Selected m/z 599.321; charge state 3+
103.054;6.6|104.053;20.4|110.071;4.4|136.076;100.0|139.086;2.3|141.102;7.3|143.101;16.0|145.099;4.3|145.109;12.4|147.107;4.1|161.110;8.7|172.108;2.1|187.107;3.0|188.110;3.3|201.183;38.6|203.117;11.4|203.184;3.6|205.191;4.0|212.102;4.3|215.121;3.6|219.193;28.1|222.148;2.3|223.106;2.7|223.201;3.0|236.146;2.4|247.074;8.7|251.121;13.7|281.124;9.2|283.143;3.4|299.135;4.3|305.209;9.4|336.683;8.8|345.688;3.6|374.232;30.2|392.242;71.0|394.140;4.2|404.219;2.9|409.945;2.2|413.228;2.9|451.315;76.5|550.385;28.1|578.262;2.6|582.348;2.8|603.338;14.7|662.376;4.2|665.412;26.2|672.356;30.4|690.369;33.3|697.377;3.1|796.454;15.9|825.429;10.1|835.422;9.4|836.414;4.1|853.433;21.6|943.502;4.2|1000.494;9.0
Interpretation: (+304.21)-SPNSYFMDVK(+304.21) (99%)
Formula: C67[13C]14H126N18[15N]2O23S
Monoisotopic mass: 1794.9436 Da
Bond coverage: 8 of 9
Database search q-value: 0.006
Cleavage: one end was not made by the enzyme
Stretches of unproven order: P2-N3
Explained peaks: 104.053 = immonium M, 136.076 = immonium Y, 212.102 = internal PN, 247.074 = internal MD, 281.124 = internal PNS-18, 299.135 = internal PNS, 392.242 = b1, 394.140 = internal FMD, 451.315 = y1, 550.385 = y2, 603.338 = b3, 662.376 = a4, 665.412 = y3, 672.356 = b4-18, 690.369 = b4, 796.454 = y4, 835.422 = b5-18, 836.414 = b5-17, 853.433 = b5, 1000.494 = b6

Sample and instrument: Digested with trypsin. The data come from Q Exactive.